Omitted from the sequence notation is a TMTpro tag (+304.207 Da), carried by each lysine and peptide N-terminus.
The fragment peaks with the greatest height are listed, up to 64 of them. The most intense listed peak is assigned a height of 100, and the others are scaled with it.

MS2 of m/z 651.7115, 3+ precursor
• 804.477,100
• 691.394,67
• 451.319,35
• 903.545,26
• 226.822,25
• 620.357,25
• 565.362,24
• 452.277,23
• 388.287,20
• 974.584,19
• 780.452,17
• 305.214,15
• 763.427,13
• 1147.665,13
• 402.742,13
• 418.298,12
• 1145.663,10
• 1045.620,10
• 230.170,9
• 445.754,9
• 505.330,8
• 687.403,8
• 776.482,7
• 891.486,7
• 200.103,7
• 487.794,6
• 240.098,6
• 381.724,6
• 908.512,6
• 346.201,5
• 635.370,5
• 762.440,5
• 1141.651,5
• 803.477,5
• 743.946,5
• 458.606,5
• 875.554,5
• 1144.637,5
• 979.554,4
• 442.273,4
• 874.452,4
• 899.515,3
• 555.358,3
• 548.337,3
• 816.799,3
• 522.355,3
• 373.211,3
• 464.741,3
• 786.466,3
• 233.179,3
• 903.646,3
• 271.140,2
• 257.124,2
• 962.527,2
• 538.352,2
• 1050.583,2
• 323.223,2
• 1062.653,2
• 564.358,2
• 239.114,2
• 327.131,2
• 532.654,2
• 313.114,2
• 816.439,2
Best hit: LSN[Deamidated]ALVAAQQSNK
Chance of being right: 0.99
Molecular formula: C72[13C]14H147N19[15N]4O27
Mass error: -3.1 ppm
Explained intensity: 68%
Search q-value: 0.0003
Protein match: Serine protein kinase (prkA, Q6MR70)
Position in protein: 468-480
Ion assignments:
• 804.477,100 [b5]
• 691.394,67 [b4]
• 451.319,35 [y1]
• 903.545,26 [b6]
• 226.822,25 [?]
• 620.357,25 [b3]
• 565.362,24 [y2]
• 452.277,23 [?]
• 388.287,20 [?]
• 974.584,19 [b7]
• 780.452,17 [y4]
• 305.214,15 [tag ion]
• 763.427,13 [y4-17]
• 1147.665,13 [?]
• 402.742,13 [?]
• 418.298,12 [b1]
• 1145.663,10 [?]
• 1045.620,10 [b8]
• 230.170,9 [?]
• 445.754,9 [y5-18(2+)]
• 505.330,8 [b2]
• 687.403,8 [?]
• 776.482,7 [a5]
• 891.486,7 [y5-17]
• 200.103,7 [int. AQ]
• 487.794,6 [?]
• 240.098,6 [?]
• 381.724,6 [y4-18(2+)]
• 908.512,6 [y5]
• 346.201,5 [?]
• 635.370,5 [y3-17]
• 762.440,5 [y4-18]
• 1141.651,5 [?]
• 803.477,5 [?]
• 743.946,5 [?]
• 458.606,5 [?]
• 875.554,5 [a6]
• 1144.637,5 [?]
• 979.554,4 [y6]
• 442.273,4 [?]
• 874.452,4 [?]
• 899.515,3 [?]
• 555.358,3 [?]
• 548.337,3 [y2-17]
• 816.799,3 [?]
• 522.355,3 [?]
• 373.211,3 [?]
• 464.741,3 [?]
• 786.466,3 [b5-18]
• 233.179,3 [?]
• 903.646,3 [?]
• 271.140,2 [int. AAQ]
• 257.124,2 [int. QQ]
• 962.527,2 [y6-17]
• 538.352,2 [?]
• 1050.583,2 [y7]
• 323.223,2 [?]
• 1062.653,2 [?]
• 564.358,2 [?]
• 239.114,2 [?]
• 327.131,2 [?]
• 532.654,2 [?]
• 313.114,2 [?]
• 816.439,2 [?]

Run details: The digesting enzyme was trypsin. The instrument in this experiment was Orbitrap Fusion Lumos.